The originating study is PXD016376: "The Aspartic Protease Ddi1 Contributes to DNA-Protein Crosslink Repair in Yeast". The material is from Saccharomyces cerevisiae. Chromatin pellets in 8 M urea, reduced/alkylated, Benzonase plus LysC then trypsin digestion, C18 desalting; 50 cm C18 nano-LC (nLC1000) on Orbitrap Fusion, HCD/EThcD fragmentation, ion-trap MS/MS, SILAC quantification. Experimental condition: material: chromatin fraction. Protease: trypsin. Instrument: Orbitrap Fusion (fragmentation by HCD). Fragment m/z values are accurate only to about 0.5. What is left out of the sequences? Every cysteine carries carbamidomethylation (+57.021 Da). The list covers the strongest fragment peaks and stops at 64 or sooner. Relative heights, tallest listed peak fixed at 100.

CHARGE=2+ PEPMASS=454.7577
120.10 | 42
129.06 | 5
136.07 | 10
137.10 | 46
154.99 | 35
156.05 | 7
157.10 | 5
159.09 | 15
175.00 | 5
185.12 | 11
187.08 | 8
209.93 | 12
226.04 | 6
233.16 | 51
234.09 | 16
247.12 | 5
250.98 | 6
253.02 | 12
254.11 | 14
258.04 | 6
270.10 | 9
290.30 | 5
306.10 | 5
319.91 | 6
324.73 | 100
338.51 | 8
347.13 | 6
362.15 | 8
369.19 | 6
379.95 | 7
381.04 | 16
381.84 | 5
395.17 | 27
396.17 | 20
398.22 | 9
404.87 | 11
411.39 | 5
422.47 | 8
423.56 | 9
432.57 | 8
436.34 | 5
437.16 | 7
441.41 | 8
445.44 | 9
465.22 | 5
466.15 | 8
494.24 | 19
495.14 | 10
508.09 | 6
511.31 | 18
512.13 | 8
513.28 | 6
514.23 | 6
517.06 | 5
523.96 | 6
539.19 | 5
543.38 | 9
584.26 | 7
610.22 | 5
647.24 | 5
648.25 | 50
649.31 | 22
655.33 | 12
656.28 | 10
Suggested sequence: FIHDAAVK(+8.01) - 99%
Formula: C36[13C]6H65N9[15N]2O11
Theoretical neutral mass: 907.5007 Da
Explained intensity: 45%
Bond coverage: 6 of 7
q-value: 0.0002
Observed mass: 907.501 Da
Stretches of unproven order: F1-I2
Fragment assignments: 324.73 y6(2+) | 233.16 a2 | 648.25 y6 | 137.10 y1-18 | 154.99 y1 | 649.31 y6+i | 396.17 y4 | 511.31 y5 | 254.11 y2 | 655.33 b6 | 398.22 b3 | 584.26 b5